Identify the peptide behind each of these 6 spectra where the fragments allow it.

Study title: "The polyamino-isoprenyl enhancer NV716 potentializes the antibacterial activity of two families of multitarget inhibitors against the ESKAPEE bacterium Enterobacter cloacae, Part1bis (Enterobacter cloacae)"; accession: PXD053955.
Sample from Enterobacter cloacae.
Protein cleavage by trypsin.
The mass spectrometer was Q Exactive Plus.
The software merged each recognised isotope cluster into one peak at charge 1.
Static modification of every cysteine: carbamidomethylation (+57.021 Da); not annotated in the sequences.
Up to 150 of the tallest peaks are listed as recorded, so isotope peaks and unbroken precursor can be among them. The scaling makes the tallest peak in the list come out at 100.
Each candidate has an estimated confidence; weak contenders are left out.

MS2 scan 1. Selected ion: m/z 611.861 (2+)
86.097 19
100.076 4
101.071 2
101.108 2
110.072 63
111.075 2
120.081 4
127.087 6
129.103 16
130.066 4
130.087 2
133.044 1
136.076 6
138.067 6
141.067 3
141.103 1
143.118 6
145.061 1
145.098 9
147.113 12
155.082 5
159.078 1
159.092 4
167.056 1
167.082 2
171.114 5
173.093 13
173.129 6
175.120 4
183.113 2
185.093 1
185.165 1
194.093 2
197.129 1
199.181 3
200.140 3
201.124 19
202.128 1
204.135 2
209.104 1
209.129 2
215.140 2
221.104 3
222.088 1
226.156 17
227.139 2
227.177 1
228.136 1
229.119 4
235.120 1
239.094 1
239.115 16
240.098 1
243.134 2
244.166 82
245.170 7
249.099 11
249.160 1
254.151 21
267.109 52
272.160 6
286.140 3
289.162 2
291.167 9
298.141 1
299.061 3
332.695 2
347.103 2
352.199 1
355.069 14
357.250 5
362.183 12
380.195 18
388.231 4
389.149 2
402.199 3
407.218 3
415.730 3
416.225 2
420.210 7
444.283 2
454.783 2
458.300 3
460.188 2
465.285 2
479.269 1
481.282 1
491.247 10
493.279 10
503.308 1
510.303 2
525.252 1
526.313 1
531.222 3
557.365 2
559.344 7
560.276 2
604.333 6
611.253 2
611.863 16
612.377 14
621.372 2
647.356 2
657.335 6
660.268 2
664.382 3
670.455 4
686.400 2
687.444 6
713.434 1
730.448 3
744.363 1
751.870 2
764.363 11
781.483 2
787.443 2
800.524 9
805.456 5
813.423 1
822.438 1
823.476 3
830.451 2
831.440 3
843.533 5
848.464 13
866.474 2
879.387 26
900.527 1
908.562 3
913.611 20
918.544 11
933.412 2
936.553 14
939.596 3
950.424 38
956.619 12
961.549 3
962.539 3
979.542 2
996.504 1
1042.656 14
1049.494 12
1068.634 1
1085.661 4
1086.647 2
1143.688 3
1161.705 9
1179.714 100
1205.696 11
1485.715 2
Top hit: HEIIK(carb)TTLPK
Confidence: good, 90%
Modified residues: carbamylation on K5
Molecular formula: C55H95N15O16
Calculated monoisotopic mass: 1221.7081 Da
Explained intensity: 41%
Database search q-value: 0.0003
Protein match: Large ribosomal subunit protein bL17 (rplQ, A0A0M7J6Q2)
Residues: 31-40
Precursor neutral mass: 1221.707 Da
Order not fixed by the main ion series: none
Assignments:
147.113  y1
244.166  y2
357.250  y3
458.300  y4
559.344  y5
730.448  y6
843.533  y7
956.619  y8
1085.661  y9
267.109  b2
380.195  b3
493.279  b4
664.382  b5
332.695  b5 2+
866.474  b7
129.103  y1-H2O
130.087  y1-NH3
226.156  y2-H2O
227.139  y2-NH3
939.596  y8-NH3
1068.634  y9-NH3
249.099  b2-H2O
362.183  b3-H2O
647.356  b5-NH3
848.464  b7-H2O
961.549  b8-H2O
962.539  b8-NH3
481.282  b8-H2O 2+
239.115  a2
352.199  a3
465.285  a4
611.863  prec 2+
86.097  imm. L/I
101.108  imm. K
110.072  imm. H
111.075  imm. H 13C
245.170  y2 13C

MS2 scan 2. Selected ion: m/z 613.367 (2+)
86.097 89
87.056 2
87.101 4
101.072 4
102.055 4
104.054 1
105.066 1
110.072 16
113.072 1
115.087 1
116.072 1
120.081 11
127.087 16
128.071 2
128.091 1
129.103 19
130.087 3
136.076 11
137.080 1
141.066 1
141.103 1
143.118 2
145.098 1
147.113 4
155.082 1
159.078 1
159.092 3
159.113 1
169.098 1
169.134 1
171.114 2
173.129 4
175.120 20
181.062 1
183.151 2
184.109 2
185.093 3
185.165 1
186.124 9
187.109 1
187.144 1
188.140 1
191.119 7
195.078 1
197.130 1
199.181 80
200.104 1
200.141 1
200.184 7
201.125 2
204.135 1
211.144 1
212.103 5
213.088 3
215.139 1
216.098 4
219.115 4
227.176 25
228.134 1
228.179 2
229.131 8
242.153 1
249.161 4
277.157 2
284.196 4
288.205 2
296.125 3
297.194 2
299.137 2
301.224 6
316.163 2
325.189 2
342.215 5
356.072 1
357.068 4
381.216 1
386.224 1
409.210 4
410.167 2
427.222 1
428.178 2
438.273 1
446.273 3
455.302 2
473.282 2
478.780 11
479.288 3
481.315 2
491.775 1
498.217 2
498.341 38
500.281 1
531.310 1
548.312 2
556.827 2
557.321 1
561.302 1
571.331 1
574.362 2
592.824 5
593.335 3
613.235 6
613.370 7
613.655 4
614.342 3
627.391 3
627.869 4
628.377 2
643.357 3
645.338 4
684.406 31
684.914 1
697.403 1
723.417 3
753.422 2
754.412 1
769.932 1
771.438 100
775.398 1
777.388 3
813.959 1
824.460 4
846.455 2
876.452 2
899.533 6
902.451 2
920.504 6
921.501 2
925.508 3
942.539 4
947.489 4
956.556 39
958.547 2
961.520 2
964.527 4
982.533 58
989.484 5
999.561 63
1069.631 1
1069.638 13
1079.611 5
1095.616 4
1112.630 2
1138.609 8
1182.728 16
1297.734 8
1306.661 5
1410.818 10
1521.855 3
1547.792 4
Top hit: IIGK(carb)SGEPLIR
Confidence: good, 90%
Modified residues: carbamylation on K4
Molecular formula: C54H96N16O16
Calculated monoisotopic mass: 1224.7190 Da
Explained intensity: 57%
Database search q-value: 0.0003
Precursor neutral mass: 1224.719 Da
Order not fixed by the main ion series: G6-E7, P8-L9
Assignments:
175.120  y1
288.205  y2
498.341  y4
684.406  y6
771.438  y7
386.224  y7 2+
942.539  y8
999.561  y9
500.281  y9 2+
556.827  y10 2+
227.176  b2
284.196  b3
455.302  b4
481.315  y4-NH3
753.422  y7-H2O
754.412  y7-NH3
925.508  y8-NH3
982.533  y9-NH3
491.775  y9-NH3 2+
1095.616  y10-NH3
548.312  y10-NH3 2+
438.273  b4-NH3
199.181  a2
613.370  prec 2+
143.118  internal-IG-CO
171.114  internal-IG
183.151  internal-PL-CO
211.144  internal-PL
229.131  internal-GK(carb)
316.163  internal-GK(carb)S
342.215  internal-IGK(carb)
86.097  imm. L/I
102.055  imm. E
87.101  imm. L/I 13C
200.184  a2 13C
228.179  b2 13C

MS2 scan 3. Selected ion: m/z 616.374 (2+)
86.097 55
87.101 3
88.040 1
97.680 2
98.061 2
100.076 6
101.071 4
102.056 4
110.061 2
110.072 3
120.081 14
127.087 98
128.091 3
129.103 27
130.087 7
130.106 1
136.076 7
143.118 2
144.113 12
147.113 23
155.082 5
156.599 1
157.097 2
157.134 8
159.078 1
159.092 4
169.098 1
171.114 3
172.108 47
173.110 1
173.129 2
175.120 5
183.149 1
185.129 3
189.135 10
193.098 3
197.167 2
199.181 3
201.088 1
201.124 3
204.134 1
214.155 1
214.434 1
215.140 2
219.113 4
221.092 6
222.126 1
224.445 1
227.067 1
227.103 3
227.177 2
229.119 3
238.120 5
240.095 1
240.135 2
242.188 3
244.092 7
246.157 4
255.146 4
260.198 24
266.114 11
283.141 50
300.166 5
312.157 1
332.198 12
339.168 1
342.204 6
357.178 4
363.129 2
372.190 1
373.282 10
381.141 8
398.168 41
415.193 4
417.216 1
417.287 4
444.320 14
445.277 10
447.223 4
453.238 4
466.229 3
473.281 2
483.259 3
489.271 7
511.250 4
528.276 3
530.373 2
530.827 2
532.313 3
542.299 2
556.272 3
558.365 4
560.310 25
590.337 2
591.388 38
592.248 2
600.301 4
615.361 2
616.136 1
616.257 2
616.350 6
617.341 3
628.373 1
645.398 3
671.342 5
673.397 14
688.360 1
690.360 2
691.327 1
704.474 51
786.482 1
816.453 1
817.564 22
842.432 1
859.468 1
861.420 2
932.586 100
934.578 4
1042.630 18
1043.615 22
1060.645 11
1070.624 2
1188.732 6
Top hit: K(carb)QDIIFAILK
Confidence: good, 85%
Runners-up: other (speculative, 15%)
Modified residues: carbamylation on K1
Molecular formula: C58H98N14O15
Calculated monoisotopic mass: 1230.7336 Da
Explained intensity: 61%
Protein match: Transcription termination factor Rho (rho, A0A6S5KHF2)
Residues: 31-40
Precursor neutral mass: 1230.733 Da
Order not fixed by the main ion series: none
Assignments:
147.113  y1
260.198  y2
373.282  y3
444.320  y4
591.388  y5
704.474  y6
817.564  y7
932.586  y8
1060.645  y9
530.827  y9 2+
300.166  b2
415.193  b3
528.276  b4
859.468  b7
129.103  y1-H2O
130.087  y1-NH3
242.188  y2-H2O
1042.630  y9-H2O
1043.615  y9-NH3
283.141  b2-NH3
398.168  b3-NH3
511.250  b4-NH3
842.432  b7-NH3
144.113  a1
157.134  internal-AI-CO
185.129  internal-AI
199.181  internal-II-CO
201.124  internal-DI-CO
219.113  internal-FA
227.177  internal-II
229.119  internal-DI
244.092  internal-QD
332.198  internal-IFA
342.204  internal-DII
357.178  internal-QDI
489.271  internal-DIIF
86.097  imm. L/I
88.040  imm. D
101.071  imm. Q
120.081  imm. F
87.101  imm. L/I 13C
130.106  y1-H2O 13C

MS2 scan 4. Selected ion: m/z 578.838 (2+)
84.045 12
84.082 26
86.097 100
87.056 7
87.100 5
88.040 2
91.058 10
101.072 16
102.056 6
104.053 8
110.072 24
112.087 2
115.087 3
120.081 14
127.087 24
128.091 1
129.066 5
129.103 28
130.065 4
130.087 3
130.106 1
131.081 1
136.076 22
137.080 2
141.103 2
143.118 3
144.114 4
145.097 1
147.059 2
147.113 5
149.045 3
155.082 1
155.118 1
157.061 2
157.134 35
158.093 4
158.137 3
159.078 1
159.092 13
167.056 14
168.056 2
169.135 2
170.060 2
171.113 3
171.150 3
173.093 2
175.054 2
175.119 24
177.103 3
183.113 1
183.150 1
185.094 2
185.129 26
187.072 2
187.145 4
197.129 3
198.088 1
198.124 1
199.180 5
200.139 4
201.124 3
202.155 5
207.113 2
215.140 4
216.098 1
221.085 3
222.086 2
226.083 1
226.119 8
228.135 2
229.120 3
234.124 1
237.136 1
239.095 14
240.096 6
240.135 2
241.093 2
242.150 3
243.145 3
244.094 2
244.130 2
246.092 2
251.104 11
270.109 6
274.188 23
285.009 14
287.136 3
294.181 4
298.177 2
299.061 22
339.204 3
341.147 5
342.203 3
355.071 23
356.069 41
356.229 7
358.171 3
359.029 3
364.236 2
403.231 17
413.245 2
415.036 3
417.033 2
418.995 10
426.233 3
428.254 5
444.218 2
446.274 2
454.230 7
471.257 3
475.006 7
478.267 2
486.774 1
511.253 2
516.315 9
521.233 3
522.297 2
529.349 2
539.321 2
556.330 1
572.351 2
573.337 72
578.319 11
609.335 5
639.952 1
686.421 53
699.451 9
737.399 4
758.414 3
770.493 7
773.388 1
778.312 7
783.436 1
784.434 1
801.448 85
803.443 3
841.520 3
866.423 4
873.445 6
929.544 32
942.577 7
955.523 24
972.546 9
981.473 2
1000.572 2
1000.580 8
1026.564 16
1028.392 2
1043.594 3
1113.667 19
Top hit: LAK(carb)DLGIEVR
Confidence: tentative, 45%
Runners-up: LAK(carb)DLGLEVR (tentative, 45%)
Precursor neutral mass: 1155.661 Da
Assignments, taking the likeliest candidate:
175.119  y1
274.188  y2
403.231  y3
516.315  y4
573.337  y5
686.421  y6
801.448  y7
972.546  y8
486.774  y8 2+
1043.594  y9
522.297  y9 2+
185.129  b2
356.229  b3
471.257  b4
158.093  y1-NH3
783.436  y7-H2O
955.523  y8-NH3
478.267  y8-NH3 2+
1026.564  y9-NH3
339.204  b3-NH3
454.230  b4-NH3
157.134  a2
143.118  internal-LG-CO
171.113  internal-LG
201.124  internal-DL-CO
229.120  internal-DL
243.145  internal-AK(carb)
287.136  internal-K(carb)D
342.203  internal-IEV
358.171  internal-AK(carb)D
84.045  imm. E-H2O
86.097  imm. L/I
88.040  imm. D
102.056  imm. E
112.087  imm. R-NH3
87.100  imm. L/I 13C
158.137  a2 13C

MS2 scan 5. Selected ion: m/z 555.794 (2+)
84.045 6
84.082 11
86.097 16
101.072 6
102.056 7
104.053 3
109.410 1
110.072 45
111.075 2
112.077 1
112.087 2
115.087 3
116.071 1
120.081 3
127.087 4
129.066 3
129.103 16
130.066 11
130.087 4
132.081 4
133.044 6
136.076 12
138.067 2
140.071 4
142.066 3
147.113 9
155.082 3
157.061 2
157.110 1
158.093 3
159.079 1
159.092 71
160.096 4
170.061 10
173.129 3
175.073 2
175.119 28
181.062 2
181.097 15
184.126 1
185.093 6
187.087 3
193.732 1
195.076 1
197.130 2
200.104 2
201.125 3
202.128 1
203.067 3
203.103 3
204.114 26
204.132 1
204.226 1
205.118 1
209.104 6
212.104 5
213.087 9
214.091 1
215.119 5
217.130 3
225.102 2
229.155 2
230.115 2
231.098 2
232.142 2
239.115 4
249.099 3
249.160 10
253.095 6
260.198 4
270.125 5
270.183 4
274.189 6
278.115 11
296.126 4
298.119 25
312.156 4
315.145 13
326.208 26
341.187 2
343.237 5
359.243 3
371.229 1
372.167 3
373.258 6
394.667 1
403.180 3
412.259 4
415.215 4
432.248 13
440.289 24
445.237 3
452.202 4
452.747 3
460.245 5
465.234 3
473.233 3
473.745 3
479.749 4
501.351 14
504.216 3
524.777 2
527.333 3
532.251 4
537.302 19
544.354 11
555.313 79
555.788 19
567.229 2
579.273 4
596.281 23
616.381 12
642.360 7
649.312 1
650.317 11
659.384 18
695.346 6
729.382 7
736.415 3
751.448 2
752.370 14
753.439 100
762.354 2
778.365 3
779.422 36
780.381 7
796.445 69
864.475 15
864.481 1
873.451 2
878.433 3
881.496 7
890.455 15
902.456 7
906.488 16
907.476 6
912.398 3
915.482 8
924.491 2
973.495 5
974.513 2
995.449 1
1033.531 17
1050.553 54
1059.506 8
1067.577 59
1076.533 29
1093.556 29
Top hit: WQHDK(carb)VVR
Confidence: good, 90%
Modified residues: carbamylation on K5
Molecular formula: C49H75N17O13
Calculated monoisotopic mass: 1109.5730 Da
Explained intensity: 28%
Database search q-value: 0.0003
Precursor neutral mass: 1109.573 Da
Order not fixed by the main ion series: none
Assignments:
175.119  y1
274.189  y2
373.258  y3
544.354  y4
659.384  y5
796.445  y6
924.491  y7
315.145  b2
452.202  b3
567.229  b4
157.110  y1-H2O
158.093  y1-NH3
527.333  y4-NH3
642.360  y5-NH3
779.422  y6-NH3
906.488  y7-H2O
907.476  y7-NH3
298.119  b2-NH3
84.045  imm. Q-NH3
101.072  imm. Q
110.072  imm. H
112.087  imm. R-NH3
159.092  imm. W
111.075  imm. H 13C
160.096  imm. W 13C

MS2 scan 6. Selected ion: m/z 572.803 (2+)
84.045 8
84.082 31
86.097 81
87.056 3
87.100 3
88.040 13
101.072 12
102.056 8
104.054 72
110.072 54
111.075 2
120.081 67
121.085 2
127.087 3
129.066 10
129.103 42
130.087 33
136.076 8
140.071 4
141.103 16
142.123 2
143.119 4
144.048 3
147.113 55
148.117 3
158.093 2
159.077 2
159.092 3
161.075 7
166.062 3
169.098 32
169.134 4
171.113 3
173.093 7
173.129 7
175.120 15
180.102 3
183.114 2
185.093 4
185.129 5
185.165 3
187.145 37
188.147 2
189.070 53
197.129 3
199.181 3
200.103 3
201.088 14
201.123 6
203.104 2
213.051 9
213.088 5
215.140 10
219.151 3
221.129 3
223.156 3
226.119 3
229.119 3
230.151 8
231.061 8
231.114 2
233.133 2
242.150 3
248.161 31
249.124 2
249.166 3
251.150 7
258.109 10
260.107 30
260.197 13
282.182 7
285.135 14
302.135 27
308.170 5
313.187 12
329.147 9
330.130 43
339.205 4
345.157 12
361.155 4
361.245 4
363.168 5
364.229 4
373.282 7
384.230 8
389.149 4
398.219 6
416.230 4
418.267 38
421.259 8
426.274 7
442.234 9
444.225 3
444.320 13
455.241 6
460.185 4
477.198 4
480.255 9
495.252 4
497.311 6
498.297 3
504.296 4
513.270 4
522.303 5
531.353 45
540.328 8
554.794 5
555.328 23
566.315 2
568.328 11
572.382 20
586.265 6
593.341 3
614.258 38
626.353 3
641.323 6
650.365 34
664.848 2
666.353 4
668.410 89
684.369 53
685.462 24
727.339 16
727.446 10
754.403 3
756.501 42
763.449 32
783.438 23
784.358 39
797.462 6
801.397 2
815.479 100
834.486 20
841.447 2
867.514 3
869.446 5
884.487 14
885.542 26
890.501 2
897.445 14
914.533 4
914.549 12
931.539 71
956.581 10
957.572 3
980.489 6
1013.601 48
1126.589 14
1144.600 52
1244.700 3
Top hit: (fo)-SDVFHLGLTK
Confidence: tentative, 60%
Runners-up: S(fo)DVFHLGLTK (speculative, 30%)
Precursor neutral mass: 1143.591 Da
Assignments, taking the likeliest candidate:
147.113  y1
248.161  y2
361.245  y3
418.267  y4
531.353  y5
668.410  y6
815.479  y7
914.549  y8
231.061  b2
330.130  b3
477.198  b4
614.258  b5
727.339  b6
784.358  b7
897.445  b8
129.103  y1-H2O
130.087  y1-NH3
230.151  y2-H2O
797.462  y7-H2O
213.051  b2-H2O
980.489  b9-H2O
88.040  a1
302.135  a3
586.265  a5
1144.600  prec
143.119  internal-LG-CO
171.113  internal-LG
187.145  internal-LT-CO
197.129  internal-LT-H2O
215.140  internal-LT
223.156  internal-HL-CO
251.150  internal-HL
285.135  internal-FH
308.170  internal-HLG
398.219  internal-FHL
421.259  internal-HLGL
455.241  internal-FHLG
84.082  imm. K-NH3
86.097  imm. L/I
110.072  imm. H
120.081  imm. F
87.100  imm. L/I 13C
111.075  imm. H 13C
121.085  imm. F 13C
148.117  y1 13C
188.147  internal-LT-CO 13C
249.166  y2 13C